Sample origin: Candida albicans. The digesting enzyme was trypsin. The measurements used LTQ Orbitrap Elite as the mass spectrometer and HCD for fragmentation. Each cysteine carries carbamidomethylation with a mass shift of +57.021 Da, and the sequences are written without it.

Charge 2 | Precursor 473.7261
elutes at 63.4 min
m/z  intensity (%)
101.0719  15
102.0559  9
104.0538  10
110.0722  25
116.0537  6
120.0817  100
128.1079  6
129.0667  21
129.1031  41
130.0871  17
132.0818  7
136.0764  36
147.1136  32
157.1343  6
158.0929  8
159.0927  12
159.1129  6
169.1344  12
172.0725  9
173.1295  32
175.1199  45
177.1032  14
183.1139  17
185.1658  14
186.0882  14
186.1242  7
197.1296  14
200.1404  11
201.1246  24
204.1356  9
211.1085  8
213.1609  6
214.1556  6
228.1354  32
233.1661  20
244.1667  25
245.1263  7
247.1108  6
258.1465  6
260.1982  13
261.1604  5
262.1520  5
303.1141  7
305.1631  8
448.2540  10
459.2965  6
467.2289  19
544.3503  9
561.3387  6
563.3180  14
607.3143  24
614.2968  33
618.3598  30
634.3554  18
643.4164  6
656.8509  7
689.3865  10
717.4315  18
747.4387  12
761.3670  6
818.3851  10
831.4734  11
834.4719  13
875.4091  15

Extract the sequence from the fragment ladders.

The neutral mass is 945.438 Da for the 2+ precursor at m/z 473.7261.

y series, C-terminal end first, starting from the mass of water plus a proton (19.018):
y1 175.1199: +156.1021 = R
y3 467.2289: +292.1090 = possibly E + Y (order not shown)
y4 614.2968: +147.0679 = F
y5 761.3670: +147.0702 = F
y6 818.3851: +57.0181 = G
y7 875.4091: +57.0240 = G
Gap from the last y ion to MH+: 71.04 = A

Stepping through the b ions from the N-terminus, beginning from a proton (1.007):
b(n) 129.0667: +128.0594 = possibly Q, or A + G (order not shown)
b(n) 186.0882: +57.0215 = G

That gives AGGFF<292.1090>R; these steps do not settle the rest.

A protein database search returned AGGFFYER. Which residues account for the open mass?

- YE: calculated 292.106, observed 292.1090
Peptide mass: 945.434 Da (calculated).

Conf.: 0.99
Interpreted peaks: [(120.0817, "imm F"), (175.1199, "y1"), (136.0764, "imm Y"), (614.2968, "y4"), (129.0667, "b2"), (467.2289, "y3"), (101.0719, "a2"), (875.4091, "y7"), (186.0882, "b3"), (818.3851, "y6"), (102.0559, "imm E"), (158.0929, "a3"), (761.3670, "y5")]